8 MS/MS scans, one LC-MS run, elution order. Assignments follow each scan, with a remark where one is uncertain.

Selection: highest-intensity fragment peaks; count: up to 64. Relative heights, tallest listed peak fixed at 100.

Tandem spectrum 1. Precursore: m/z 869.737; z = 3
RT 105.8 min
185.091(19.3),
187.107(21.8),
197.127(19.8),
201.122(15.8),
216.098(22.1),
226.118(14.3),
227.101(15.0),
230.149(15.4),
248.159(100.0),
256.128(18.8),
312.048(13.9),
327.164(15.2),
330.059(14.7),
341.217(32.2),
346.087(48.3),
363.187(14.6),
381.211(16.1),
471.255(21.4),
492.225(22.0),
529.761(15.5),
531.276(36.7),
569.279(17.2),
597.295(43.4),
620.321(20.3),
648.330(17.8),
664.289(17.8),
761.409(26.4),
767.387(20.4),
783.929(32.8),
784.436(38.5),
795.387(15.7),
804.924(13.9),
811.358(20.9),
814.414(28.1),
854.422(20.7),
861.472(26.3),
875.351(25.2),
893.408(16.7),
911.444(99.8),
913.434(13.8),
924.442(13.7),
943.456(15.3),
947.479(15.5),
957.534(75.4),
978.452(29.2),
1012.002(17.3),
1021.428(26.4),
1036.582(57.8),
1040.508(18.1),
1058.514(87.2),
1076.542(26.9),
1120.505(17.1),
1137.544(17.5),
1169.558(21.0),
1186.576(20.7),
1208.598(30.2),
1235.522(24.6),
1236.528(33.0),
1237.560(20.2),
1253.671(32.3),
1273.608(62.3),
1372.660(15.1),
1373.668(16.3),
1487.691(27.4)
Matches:
1. KLGGDGS[+79.9663]PTQVDVSQFGSFKEDTK, very likely
Theoretical neutral mass: 2606.1901 Da | Share of listed intensity explained: 52% | Cleavages seen: 14 of 23
Peak annotations:
* 187.107 = internal VS
* 216.098 = internal SQ
* 230.149 = y2-H2O
* 248.159 = y2
* 256.128 = b6-NH3++
* 327.164 = internal PTQ
* 363.187 = y3
* 471.255 = b5
* 492.225 = y4
* 529.761 = y9++
* 569.279 = b12-H3PO4++
* 597.295 = b7-H3PO4
* 620.321 = y5
* 767.387 = y6
* 795.387 = b9-H3PO4
* 854.422 = y7
* 875.351 = b9-H2O
* 911.444 = y8
* 1021.428 = b10
* 1040.508 = y9-H2O
* 1058.514 = y9
* 1120.505 = b11
* 1137.544 = b12-H3PO4
* 1169.558 = y10-NH3
* 1186.576 = y10
* 1235.522 = b12
* 1236.528 = b12 iso1
* 1273.608 = y11
* 1372.660 = y12
* 1373.668 = y12 iso1
* 1487.691 = y13

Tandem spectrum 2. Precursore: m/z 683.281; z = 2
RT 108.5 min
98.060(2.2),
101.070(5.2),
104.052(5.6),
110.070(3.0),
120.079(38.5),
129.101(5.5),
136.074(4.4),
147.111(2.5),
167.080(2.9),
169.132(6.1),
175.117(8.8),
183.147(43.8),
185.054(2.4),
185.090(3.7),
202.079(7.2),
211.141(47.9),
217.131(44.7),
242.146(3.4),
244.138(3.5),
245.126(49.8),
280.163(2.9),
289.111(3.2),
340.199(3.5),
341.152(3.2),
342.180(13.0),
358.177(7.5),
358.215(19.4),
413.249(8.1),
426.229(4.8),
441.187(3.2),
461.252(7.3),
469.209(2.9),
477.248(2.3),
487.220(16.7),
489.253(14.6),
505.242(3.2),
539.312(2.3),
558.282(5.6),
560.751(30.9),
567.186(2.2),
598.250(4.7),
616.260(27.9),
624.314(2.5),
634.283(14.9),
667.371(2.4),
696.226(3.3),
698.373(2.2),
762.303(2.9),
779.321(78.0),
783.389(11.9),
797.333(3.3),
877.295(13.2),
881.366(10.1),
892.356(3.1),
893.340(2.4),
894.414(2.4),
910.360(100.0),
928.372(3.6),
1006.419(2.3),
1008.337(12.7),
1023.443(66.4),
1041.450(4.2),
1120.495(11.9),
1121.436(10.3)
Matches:
1. FPLMYEENS[+79.9663]R, near certain
Theoretical neutral mass: 1364.5472 Da | Share of listed intensity explained: 84% | Cleavages seen: 4 of 9
Peak annotations:
* 104.052 = imm(M)
* 120.079 = imm(F)
* 136.074 = imm(Y)
* 175.117 = y1
* 183.147 = internal PL-CO
* 211.141 = internal PL
* 217.131 = a2
* 244.138 = y2-H3PO4
* 245.126 = b2
* 340.199 = b3-H2O
* 342.180 = internal PLM
* 358.177 = y3-H3PO4
* 358.215 = b3
* 461.252 = a4
* 487.220 = y4-H3PO4
* 489.253 = b4
* 505.242 = internal PLMY
* 560.751 = y9-H3PO4++
* 567.186 = y4-H2O
* 616.260 = y5-H3PO4
* 634.283 = precursor-H3PO4++
* 696.226 = y5-H2O
* 779.321 = y6-H3PO4
* 877.295 = y6
* 910.360 = y7-H3PO4
* 1006.419 = b8-H2O
* 1008.337 = y7
* 1023.443 = y8-H3PO4
* 1120.495 = y9-H3PO4
* 1121.436 = y8

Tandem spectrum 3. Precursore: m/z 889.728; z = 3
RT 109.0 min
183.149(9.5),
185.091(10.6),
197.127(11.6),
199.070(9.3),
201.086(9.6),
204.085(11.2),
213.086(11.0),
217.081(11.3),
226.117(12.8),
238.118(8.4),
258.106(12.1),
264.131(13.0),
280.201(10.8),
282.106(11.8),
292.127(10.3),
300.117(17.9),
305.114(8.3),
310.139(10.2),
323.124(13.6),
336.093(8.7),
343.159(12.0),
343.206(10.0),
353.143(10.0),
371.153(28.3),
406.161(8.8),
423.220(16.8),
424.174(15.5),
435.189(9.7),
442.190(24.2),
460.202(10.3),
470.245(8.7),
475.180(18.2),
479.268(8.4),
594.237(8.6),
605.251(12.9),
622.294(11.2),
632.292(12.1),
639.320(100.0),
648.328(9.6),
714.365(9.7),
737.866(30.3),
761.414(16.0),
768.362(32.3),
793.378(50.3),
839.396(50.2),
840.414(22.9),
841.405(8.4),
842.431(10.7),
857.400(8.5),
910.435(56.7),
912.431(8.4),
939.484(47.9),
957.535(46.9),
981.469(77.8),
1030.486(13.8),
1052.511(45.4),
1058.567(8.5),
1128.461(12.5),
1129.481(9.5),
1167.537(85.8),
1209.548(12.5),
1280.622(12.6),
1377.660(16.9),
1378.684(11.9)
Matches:
1. ESTAAYQTSSS[+79.9663]PPIDAAAAEPYGFR, toss-up
2. ESTAAYQTSS[+79.9663]SPPIDAAAAEPYGFR, long shot
3. ESTAAYQTS[+79.9663]SSPPIDAAAAEPYGFR, long shot
4. ESTAAYQT[+79.9663]SSSPPIDAAAAEPYGFR, long shot
The peaks do not settle the modification site.
Peak annotations, assuming the first:
* 199.070 = b2-H2O
* 201.086 = internal AE
* 217.081 = b2
* 258.106 = internal DAA
* 264.131 = internal YQ-CO
* 292.127 = internal YQ
* 300.117 = b3-H2O
* 343.159 = internal AAAE
* 371.153 = b4-H2O
* 423.220 = internal PPID
* 442.190 = b5-H2O
* 460.202 = b5
* 605.251 = b6-H2O
* 622.294 = y5-NH3
* 632.292 = y12-NH3++
* 639.320 = y5
* 737.866 = y14++
* 768.362 = y6
* 839.396 = y7
* 910.435 = y8
* 981.469 = y9
* 1052.511 = y10
* 1167.537 = y11
* 1280.622 = y12
* 1377.660 = y13

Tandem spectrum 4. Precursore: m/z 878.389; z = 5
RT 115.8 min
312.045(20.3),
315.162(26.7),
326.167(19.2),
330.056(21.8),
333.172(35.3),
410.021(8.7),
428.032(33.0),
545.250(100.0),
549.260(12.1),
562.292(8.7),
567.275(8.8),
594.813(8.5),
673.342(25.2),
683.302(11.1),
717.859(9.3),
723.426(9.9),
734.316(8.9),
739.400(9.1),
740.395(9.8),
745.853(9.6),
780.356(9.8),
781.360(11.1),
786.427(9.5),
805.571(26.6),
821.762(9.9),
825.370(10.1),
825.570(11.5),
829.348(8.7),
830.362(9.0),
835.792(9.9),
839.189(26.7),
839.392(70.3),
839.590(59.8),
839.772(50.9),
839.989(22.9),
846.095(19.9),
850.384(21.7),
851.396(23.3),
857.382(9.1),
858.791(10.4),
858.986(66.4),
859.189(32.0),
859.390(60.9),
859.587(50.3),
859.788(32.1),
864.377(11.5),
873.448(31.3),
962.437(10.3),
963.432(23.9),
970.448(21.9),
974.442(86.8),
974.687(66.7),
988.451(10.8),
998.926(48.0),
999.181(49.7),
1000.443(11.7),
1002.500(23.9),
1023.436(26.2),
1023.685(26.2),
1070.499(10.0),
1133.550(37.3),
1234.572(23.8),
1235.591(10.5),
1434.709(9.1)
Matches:
1. VAKPDLVHQEAVDKEES[+79.9663]YES[+79.9663]SGEHESLTMESLKPDEGK, long shot
2. VAKPDLVHQEAVDKEES[+79.9663]YESS[+79.9663]GEHESLTMESLKPDEGK, long shot
3. VAKPDLVHQEAVDKEESYES[+79.9663]S[+79.9663]GEHESLTMESLKPDEGK, long shot
4. VAKPDLVHQEAVDKEES[+79.9663]YESSGEHES[+79.9663]LTMESLKPDEGK, long shot
The peaks do not settle the modification site.
Peak annotations, assuming the first:
* 315.162 = y3-H2O
* 333.172 = y3
* 545.250 = y5
* 567.275 = y10++
* 594.813 = b11++
* 673.342 = y6
* 717.859 = y13++
* 723.426 = b7
* 786.427 = y7
* 858.791 = precursor-H3PO4^5
* 873.448 = y8
* 1002.500 = y9
* 1133.550 = y10
* 1234.572 = y11
* 1434.709 = y13

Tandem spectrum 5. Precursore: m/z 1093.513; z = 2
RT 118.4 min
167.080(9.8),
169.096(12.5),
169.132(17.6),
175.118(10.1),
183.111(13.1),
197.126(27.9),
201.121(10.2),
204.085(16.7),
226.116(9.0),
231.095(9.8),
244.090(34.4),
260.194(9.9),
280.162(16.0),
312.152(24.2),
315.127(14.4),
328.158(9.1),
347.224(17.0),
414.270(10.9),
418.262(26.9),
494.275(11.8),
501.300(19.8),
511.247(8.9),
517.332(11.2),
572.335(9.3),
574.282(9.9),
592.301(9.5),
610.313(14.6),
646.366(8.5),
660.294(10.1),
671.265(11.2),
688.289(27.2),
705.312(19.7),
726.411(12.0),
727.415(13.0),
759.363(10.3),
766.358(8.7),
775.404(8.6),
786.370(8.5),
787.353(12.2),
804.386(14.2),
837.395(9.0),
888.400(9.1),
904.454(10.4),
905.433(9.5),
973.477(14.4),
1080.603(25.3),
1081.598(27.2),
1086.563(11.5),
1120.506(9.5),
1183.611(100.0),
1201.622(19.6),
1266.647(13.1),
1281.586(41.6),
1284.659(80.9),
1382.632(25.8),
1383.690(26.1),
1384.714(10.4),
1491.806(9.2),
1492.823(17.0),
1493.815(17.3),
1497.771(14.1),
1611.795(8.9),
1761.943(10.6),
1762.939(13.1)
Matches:
1. VTEFNNVTPLS[+79.9663]EEEVASIK, near certain
Theoretical neutral mass: 2185.0192 Da | Share of listed intensity explained: 52% | Cleavages seen: 11 of 18
Peak annotations:
* 183.111 = b2-H2O
* 201.121 = b2
* 231.095 = internal TE
* 260.194 = y2
* 312.152 = b3-H2O
* 328.158 = internal NNV
* 347.224 = y3
* 418.262 = y4
* 517.332 = y5
* 592.301 = y11-H3PO4++
* 646.366 = y6
* 688.289 = b6-NH3
* 705.312 = b6
* 775.404 = y7
* 786.370 = b7-H2O
* 787.353 = b7-NH3
* 804.386 = b7
* 888.400 = b8-NH3
* 904.454 = y8
* 905.433 = b8
* 973.477 = y9-H3PO4
* 1086.563 = y10-H3PO4
* 1183.611 = y11-H3PO4
* 1281.586 = y11
* 1284.659 = y12-H3PO4
* 1382.632 = y12
* 1497.771 = y14-H3PO4
* 1611.795 = y15-H3PO4

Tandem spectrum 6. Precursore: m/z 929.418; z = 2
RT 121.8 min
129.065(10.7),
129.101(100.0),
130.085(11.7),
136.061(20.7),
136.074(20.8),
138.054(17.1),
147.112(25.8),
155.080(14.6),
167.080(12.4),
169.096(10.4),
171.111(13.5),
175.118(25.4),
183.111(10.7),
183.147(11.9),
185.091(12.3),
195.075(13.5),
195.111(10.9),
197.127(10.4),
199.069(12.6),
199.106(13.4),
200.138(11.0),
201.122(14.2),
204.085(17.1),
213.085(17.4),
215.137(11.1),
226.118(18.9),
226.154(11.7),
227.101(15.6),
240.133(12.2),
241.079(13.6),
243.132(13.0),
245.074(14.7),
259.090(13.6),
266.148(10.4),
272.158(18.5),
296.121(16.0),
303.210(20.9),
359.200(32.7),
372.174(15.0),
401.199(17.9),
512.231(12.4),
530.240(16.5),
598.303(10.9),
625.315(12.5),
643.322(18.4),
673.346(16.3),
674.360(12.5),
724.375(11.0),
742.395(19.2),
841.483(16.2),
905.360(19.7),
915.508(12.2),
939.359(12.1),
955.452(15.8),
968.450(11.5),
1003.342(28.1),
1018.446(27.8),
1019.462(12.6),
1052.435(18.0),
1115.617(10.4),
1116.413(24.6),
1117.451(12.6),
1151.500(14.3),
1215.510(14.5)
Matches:
1. TGLEELVLSEM[+15.9949]NS[+79.9663]PSR, very likely
Theoretical neutral mass: 1856.8227 Da | Share of listed intensity explained: 32% | Cleavages seen: 8 of 15
Peak annotations:
* 175.118 = y1
* 272.158 = b3
* 359.200 = y3
* 372.174 = internal LEE
* 401.199 = b4
* 512.231 = b5-H2O
* 530.240 = b5
* 625.315 = b6-H2O
* 643.322 = b6
* 724.375 = b7-H2O
* 742.395 = b7
* 905.360 = y8-H3PO4
* 1003.342 = y8
* 1018.446 = y9-H3PO4
* 1052.435 = y9-CH4SO
* 1116.413 = y9
* 1151.500 = y10-CH4SO
* 1215.510 = y10

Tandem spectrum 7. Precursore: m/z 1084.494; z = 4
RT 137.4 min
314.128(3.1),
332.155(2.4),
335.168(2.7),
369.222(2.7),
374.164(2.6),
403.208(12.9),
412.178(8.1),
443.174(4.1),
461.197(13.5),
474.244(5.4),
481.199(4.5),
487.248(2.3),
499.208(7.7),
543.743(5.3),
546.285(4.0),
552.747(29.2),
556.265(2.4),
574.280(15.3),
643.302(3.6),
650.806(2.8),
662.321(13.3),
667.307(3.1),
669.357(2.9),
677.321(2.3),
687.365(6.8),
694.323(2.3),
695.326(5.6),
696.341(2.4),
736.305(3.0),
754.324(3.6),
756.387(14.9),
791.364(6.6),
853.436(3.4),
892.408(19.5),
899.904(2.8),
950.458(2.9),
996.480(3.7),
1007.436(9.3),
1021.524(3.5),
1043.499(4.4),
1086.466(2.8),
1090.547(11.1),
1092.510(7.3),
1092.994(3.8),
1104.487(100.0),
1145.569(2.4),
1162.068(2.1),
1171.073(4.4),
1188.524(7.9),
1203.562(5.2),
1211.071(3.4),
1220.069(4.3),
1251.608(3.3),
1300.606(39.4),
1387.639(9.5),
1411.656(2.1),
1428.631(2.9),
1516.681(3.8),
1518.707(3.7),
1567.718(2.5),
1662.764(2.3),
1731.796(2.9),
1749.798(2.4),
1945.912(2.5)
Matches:
1. SPFEIIS[+79.9663]PPAS[+79.9663]PPEMTGQRVPSAPGQESPVPDTESTAPMR, likely
2. SPFEIIS[+79.9663]PPASPPEMT[+79.9663]GQRVPSAPGQESPVPDTESTAPMR, long shot
3. SPFEIIS[+79.9663]PPASPPEMTGQRVPS[+79.9663]APGQESPVPDTESTAPMR, long shot
The peaks do not settle the modification site.
Peak annotations, assuming the first:
* 332.155 = b3
* 374.164 = internal PFE
* 403.208 = y3
* 412.178 = internal PGQE
* 443.174 = internal PDTE
* 461.197 = b4
* 474.244 = y4
* 487.248 = internal PFEI
* 499.208 = internal PGQES
* 543.743 = y10-H2O++
* 546.285 = a5
* 552.747 = y10++
* 556.265 = b5-H2O
* 574.280 = b5
* 650.806 = y12++
* 662.321 = y6
* 669.357 = b6-H2O
* 687.365 = b6
* 694.323 = y13++
* 756.387 = b7-H3PO4
* 791.364 = y7
* 853.436 = b8-H3PO4
* 892.408 = y8
* 899.904 = y17++
* 1007.436 = y9
* 1021.524 = b10-H3PO4
* 1092.510 = b20-H3PO4++
* 1104.487 = y10
* 1188.524 = b11-H3PO4
* 1203.562 = y11
* 1220.069 = b23-H3PO4++
* 1300.606 = y12
* 1387.639 = y13
* 1516.681 = y14

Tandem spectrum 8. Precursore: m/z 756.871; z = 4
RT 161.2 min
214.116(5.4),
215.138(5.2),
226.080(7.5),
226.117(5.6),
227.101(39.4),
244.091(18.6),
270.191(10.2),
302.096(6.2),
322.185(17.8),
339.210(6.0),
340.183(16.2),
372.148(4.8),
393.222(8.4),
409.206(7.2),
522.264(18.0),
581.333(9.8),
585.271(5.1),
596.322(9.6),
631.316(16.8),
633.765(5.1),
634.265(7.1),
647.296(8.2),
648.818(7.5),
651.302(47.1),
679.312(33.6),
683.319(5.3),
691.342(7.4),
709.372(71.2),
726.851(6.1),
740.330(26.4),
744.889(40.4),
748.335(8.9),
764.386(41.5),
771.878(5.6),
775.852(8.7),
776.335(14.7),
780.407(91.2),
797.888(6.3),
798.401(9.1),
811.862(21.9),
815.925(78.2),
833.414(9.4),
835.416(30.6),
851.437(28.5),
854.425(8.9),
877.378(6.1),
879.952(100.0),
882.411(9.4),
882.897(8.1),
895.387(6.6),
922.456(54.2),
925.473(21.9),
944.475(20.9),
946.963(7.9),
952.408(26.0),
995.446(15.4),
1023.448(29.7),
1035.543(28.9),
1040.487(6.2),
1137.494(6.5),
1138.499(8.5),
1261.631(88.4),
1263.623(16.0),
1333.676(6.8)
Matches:
1. RLS[+79.9663]LESEGANEGAAAAPELSALEEAFRR, very likely
Theoretical neutral mass: 3023.4350 Da | Share of listed intensity explained: 56% | Cleavages seen: 13 of 27
Peak annotations:
* 214.116 = internal AAA
* 226.080 = internal NE-H2O
* 227.101 = internal PE
* 244.091 = internal NE
* 270.191 = b2
* 339.210 = b3-H3PO4
* 340.183 = internal PEL
* 372.148 = internal EGAN
* 581.333 = b5-H3PO4
* 596.322 = y10++
* 633.765 = b11++
* 634.265 = b11++ iso1
* 679.312 = b5
* 709.372 = y12++
* 744.889 = y13++
* 748.335 = b6-H2O
* 780.407 = y14++
* 815.925 = y15++
* 851.437 = y16++
* 854.425 = b8-H3PO4
* 877.378 = b7-H2O
* 879.952 = y17++
* 895.387 = b7
* 925.473 = b9-H3PO4
* 944.475 = y18++
* 952.408 = b8
* 995.446 = a9
* 1023.448 = b9
* 1137.494 = b10
* 1138.499 = b10 iso1

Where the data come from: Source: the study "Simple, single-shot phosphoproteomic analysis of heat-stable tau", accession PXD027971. Organisms in this study: Macaca mulatta and Rattus norvegicus. Enzyme used for proteolysis: trypsin. Instrument for these spectra: Q Exactive.